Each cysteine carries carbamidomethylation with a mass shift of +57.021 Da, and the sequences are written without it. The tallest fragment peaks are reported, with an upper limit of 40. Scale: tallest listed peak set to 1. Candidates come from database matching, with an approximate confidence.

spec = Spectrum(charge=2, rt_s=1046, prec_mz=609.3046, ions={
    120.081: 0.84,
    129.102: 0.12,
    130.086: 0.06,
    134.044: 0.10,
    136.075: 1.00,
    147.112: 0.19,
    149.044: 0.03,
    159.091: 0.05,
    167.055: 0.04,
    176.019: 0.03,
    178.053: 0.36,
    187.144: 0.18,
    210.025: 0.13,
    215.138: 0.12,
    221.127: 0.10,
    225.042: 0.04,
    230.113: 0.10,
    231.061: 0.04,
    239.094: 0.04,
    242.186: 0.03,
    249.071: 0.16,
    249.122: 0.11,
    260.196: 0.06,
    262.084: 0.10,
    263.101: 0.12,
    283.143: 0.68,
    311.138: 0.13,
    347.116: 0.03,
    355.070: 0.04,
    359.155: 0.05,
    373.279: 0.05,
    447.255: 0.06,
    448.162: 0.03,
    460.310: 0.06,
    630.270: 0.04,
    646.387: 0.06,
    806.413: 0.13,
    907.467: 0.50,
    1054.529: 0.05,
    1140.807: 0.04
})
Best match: YFTCWSLIK, 99%
Chemical formula: C59H84N12O14S
Calculated mass: 1216.5951 Da
Error: -0.3 ppm
Share of listed intensity explained: 72%
Cleavages seen: 8 of 8
Protein match: Acyltransferase 3 domain-containing protein (DDB_G0272769, Q86L41)
Observed mass: 1216.595 Da
Stretches of unproven order: none
Ion assignments:
mz,ion
147.112,y1
260.196,y2
373.279,y3
460.310,y4
646.387,y5
806.413,y6
907.467,y7
1054.529,y8
311.138,b2
129.102,y1-H2O
130.086,y1-NH3
242.186,y2-H2O
283.143,a2
221.127,int. FT-CO
249.122,int. FT
262.084,int. TC
347.116,int. CW
448.162,int. TCW
120.081,imm. F
136.075,imm. Y
159.091,imm. W

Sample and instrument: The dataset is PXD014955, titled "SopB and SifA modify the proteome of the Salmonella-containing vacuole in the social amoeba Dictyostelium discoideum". The study covers Dictyostelium discoideum and Salmonella enterica subsp. enterica serovar Typhimurium str. 14028S. Vacuole-enriched fractions run on NuPAGE 4-12% gel, each lane cut into 10 slices, reduced, alkylated, in-gel trypsin digestion, C18 desalting; nano-LC (EASY-nLC 1000, 15 cm C18, 30 min gradient) on Q Exactive Plus, DDA top-10 HCD. The sample: fraction: gel slice 1. Digestion of the proteins employed trypsin. Fragmented using HCD.